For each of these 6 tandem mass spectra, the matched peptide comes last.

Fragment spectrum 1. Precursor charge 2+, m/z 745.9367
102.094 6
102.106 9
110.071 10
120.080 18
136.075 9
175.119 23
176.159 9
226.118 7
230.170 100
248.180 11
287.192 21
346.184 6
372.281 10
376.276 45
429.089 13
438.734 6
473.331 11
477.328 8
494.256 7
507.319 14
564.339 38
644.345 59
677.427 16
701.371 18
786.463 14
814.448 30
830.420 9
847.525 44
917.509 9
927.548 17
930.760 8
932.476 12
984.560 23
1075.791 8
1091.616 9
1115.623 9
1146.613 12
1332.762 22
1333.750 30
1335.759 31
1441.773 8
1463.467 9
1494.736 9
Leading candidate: [TMT6plex]-GLEDGLLGMK[TMT6plex]
Certainty: 99%
Theoretical neutral mass: 1489.8580 Da; Protein's organism: Rattus norvegicus
What each peak is: 230.17 is intact tag; 287.19 is b1; 372.28 is a2; 376.28 is y1; 507.32 is y2; 564.34 is y3; 644.35 is b4; 677.43 is y4; 701.37 is b5; 786.46 is a6; 814.45 is b6; 847.53 is y6; 927.55 is b7; 984.56 is b8; 1091.62 is y8

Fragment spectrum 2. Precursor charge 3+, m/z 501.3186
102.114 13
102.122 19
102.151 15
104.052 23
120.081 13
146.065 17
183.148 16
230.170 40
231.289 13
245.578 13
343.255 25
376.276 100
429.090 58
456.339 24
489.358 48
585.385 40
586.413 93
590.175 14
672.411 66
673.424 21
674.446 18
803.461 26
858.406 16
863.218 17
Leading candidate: [TMT6plex]-LLESMIPIK[TMT6plex]
Certainty: 99%
Theoretical neutral mass: 1500.9355 Da; Protein's organism: Rattus norvegicus
What each peak is: 104.05 is Imm-M; 230.17 is intact tag; 343.26 is b1; 376.28 is y1; 456.34 is b2; 489.36 is y2; 585.39 is b3; 586.41 is y3; 672.41 is b4; 803.46 is b5

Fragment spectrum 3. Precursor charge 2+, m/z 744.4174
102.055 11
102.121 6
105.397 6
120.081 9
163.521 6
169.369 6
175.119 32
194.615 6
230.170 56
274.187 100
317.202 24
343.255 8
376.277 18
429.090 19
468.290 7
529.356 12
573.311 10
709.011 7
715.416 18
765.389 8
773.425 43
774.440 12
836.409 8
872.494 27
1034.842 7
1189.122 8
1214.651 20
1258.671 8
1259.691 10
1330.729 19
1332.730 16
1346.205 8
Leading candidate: [TMT6plex]-SVIEDVINDVR
Certainty: 99%
Theoretical neutral mass: 1486.8194 Da; Protein's organism: Rattus norvegicus
What each peak is: 102.06 is Imm-E; 175.12 is y1; 230.17 is intact tag; 274.19 is y2; 317.20 is b1; 529.36 is b3; 715.42 is y6; 773.43 is b5; 872.49 is b6; 1214.65 is b9

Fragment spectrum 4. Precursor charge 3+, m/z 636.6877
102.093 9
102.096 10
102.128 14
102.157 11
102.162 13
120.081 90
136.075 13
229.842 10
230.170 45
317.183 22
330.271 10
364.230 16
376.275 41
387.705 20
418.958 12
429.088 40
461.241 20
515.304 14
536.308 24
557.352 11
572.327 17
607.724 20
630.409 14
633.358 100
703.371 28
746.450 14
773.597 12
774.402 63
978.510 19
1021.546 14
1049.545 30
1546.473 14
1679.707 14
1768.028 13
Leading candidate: [TMT6plex]-VADGMAFGALLPC[Carbamidomethyl]K[TMT6plex]
Certainty: 99%
Theoretical neutral mass: 1907.0415 Da; Protein's organism: Rattus norvegicus
What each peak is: 120.08 is Imm-F; 230.17 is intact tag; 317.18 is y3 2+; 376.28 is y1; 515.30 is b3; 536.31 is y2; 572.33 is b4; 633.36 is y3; 703.37 is b5; 746.45 is y4; 774.40 is b6; 978.51 is b8; 1049.55 is b9

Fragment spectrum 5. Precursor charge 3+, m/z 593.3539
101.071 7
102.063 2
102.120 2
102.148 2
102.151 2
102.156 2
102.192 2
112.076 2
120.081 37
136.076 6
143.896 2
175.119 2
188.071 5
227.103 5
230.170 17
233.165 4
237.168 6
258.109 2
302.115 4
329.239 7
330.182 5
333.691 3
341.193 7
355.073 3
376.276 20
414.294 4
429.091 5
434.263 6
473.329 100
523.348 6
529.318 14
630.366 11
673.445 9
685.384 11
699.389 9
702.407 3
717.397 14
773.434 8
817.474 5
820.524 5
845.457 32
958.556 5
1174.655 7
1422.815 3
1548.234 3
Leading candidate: [TMT6plex]-AIDTSQLFSIPK[TMT6plex]
Certainty: 99%
Theoretical neutral mass: 1777.0391 Da
What each peak is: 101.07 is Imm-Q; 120.08 is Imm-F; 230.17 is intact tag; 237.17 is y2 2+; 376.28 is y1; 414.29 is b2; 473.33 is y2; 529.32 is b3; 630.37 is b4; 673.45 is y4; 699.39 is b5-H2O; 717.40 is b5; 845.46 is b6

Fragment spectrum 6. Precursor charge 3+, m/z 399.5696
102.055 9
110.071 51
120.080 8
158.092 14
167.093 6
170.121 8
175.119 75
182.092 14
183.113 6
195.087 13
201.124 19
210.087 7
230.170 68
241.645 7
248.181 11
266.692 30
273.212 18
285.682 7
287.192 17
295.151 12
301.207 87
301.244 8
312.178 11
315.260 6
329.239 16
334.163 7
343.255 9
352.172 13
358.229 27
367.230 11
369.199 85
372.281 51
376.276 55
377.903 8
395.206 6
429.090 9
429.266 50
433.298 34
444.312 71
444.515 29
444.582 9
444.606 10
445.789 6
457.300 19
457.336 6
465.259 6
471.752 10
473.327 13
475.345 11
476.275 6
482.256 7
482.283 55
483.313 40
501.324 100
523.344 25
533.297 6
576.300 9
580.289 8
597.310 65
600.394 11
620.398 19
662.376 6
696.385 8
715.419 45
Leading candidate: [TMT6plex]-AVTVDLGHR
Certainty: 99%
Theoretical neutral mass: 1195.6876 Da; Protein's organism: Rattus norvegicus
What each peak is: 110.07 is Imm-H; 158.09 is y1-NH3; 167.09 is internal-GH-CO; 175.12 is y1; 183.11 is internal-VT-H2O; 195.09 is internal-GH; 201.12 is internal-VT; 230.17 is intact tag; 241.65 is y4 2+; 273.21 is a1; 295.15 is y2-NH3; 301.21 is b1; 312.18 is y2; 352.17 is y3-NH3; 369.20 is y3; 372.28 is a2; 465.26 is y4-NH3; 473.33 is a3; 482.28 is y4; 483.31 is b3-H2O; 501.32 is b3; 580.29 is y5-NH3; 597.31 is y5; 600.39 is b4; 696.39 is y6; 715.42 is b5

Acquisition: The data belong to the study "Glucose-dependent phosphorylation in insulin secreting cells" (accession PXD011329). Origin (species): Rattus norvegicus. Protease: trypsin. The mass spectrometer used for acquisition was LTQ Orbitrap Elite.